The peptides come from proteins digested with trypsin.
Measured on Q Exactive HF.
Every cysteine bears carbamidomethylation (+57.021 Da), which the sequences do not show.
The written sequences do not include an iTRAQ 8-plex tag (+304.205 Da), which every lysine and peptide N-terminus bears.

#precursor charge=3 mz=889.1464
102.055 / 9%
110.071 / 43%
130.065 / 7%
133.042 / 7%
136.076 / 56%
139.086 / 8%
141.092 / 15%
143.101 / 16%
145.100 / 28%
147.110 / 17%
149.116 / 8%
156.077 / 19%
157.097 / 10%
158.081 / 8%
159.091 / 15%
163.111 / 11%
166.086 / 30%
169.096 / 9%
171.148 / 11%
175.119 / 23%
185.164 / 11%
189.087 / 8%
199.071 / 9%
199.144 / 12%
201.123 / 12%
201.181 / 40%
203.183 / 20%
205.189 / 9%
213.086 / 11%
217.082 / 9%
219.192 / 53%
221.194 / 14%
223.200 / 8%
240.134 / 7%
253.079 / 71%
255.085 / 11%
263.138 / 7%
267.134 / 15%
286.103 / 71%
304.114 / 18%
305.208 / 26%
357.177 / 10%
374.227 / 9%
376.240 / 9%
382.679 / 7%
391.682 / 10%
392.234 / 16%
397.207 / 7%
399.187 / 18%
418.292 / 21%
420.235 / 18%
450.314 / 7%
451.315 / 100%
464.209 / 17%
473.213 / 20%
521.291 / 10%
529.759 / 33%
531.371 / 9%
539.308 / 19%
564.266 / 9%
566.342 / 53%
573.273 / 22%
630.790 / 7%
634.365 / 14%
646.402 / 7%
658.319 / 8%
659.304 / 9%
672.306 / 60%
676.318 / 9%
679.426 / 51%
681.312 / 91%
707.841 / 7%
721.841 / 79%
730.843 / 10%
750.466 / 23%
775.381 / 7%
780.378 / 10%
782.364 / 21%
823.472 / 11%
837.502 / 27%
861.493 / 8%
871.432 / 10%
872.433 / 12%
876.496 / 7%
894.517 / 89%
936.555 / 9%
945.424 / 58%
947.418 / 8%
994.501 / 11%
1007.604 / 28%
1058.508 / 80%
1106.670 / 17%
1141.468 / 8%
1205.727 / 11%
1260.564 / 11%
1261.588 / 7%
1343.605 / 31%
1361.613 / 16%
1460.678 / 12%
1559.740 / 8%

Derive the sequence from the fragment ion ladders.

The 3+ precursor at m/z 889.1464 corresponds to a neutral mass of 2664.417 Da.

From a start of water plus a proton (19.018), the y ions read from the C-terminal end:
y1 451.315: +432.297 = K(+304.21)
y2 566.342: +115.027 = D
y3 679.426: +113.084 = L/I
y4 750.466: +71.040 = A
y5 837.502: +87.036 = S
y6 894.517: +57.015 = G
y7 1007.604: +113.087 = L/I
y8 1106.670: +99.066 = V
y9 1205.727: +99.057 = V
Step from the final y ion to the whole peptide (MH+): 1459.70 = unidentified residues

b series, read from the N-terminus, beginning at a proton (1.007):
b1 420.235: +419.228 = D with the terminal +304.21
b3 681.312: +261.077 = a gap that could be C(+57.02) + T, or M(+15.99) + N
b4 782.364: +101.052 = T
b5 945.424: +163.060 = Y
b6 1058.508: +113.084 = L/I
b8 1260.564: +202.056 = a gap that could be D + S
b9 1361.613: +101.049 = T
b10 1460.678: +99.065 = V
b11 1559.740: +99.062 = V

These steps get as far as D[gap 261.077]TYL[gap 202.056]TVVVLGSALDK, leaving the gaps open. Mass does not tell L from I, so L stands for either.

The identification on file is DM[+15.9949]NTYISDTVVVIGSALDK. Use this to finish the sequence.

M[+15.9949]N weighs 261.078, for the gap of 261.077.
SD weighs 202.059, for the gap of 202.056.
Total: 2664.414 Da calculated, 2664.417 Da from the precursor.

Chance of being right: 99%
Assignments: 136.076 (immonium Y); 286.103 (internal SDT-H2O); 304.114 (internal SDT); 420.235 (b1); 451.315 (y1); 566.342 (y2); 679.426 (y3); 681.312 (b3); 750.466 (y4); 782.364 (b4); 837.502 (y5); 876.496 (y6-H2O); 894.517 (y6); 945.424 (b5); 1007.604 (y7); 1058.508 (b6); 1106.670 (y8); 1205.727 (y9); 1260.564 (b8); 1343.605 (b9-H2O); 1361.613 (b9); 1460.678 (b10); 1559.740 (b11)